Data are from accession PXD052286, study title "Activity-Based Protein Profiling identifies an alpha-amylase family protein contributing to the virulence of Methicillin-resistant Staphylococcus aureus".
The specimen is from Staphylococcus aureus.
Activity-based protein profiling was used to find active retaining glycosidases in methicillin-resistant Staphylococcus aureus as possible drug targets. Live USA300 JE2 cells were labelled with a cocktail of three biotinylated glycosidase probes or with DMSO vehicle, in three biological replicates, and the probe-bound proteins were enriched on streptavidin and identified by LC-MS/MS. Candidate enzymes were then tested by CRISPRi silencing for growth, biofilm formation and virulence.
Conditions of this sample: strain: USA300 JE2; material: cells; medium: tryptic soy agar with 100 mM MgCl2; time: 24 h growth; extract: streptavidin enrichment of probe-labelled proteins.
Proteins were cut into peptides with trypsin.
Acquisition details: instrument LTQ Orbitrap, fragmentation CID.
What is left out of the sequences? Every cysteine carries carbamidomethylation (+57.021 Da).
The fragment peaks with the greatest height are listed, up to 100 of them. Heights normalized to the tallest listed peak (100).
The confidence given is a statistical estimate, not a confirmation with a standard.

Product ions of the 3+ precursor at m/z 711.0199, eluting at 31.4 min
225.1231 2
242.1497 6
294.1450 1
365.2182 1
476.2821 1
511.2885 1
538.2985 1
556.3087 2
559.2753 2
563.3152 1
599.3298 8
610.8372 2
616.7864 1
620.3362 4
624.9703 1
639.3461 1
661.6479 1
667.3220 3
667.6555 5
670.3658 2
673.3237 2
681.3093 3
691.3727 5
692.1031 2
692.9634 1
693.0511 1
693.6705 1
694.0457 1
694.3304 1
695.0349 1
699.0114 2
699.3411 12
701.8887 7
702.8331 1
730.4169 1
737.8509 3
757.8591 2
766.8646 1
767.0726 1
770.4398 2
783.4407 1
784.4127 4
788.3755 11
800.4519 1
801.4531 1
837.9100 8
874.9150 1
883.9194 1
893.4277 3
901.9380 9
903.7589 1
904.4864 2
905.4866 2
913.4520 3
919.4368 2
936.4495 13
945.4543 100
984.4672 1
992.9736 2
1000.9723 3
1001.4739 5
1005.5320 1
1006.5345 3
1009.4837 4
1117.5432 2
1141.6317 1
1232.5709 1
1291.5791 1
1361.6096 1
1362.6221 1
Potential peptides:
* IQSQVTIEDGFENAPHAFK (prob. 99%)
Cleavages seen: 16 of 18
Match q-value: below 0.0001
Order taken from the database: G10-F11, P15-H16
Peak labels: b2-NH3 at 225.1231, b2 at 242.1497, y3 at 365.2182, b5-H2O at 538.2985, b5 at 556.3087, y10++ at 559.2753, y5 at 599.3298, y11++ at 616.7864, b6-H2O at 639.3461, y6 at 670.3658, y18+++ at 673.3237, y12++ at 681.3093, y13++ at 737.8509, b7 at 770.4398, y7 at 784.4127, y14++ at 788.3755, y15++ at 837.9100, b16-H2O++ at 874.9150, b16++ at 883.9194, y16-NH3++ at 893.4277, y16++ at 901.9380, y8 at 913.4520, b17++ at 919.4368, y17-H2O++ at 936.4495, y17++ at 945.4543, b18-NH3++ at 984.4672, b18++ at 992.9736, y18-NH3++ at 1000.9723, y18-NH3++ iso1 at 1001.4739, y18++ at 1009.4837, y10 at 1117.5432, y11 at 1232.5709, y12 at 1361.6096, y12 iso1 at 1362.6221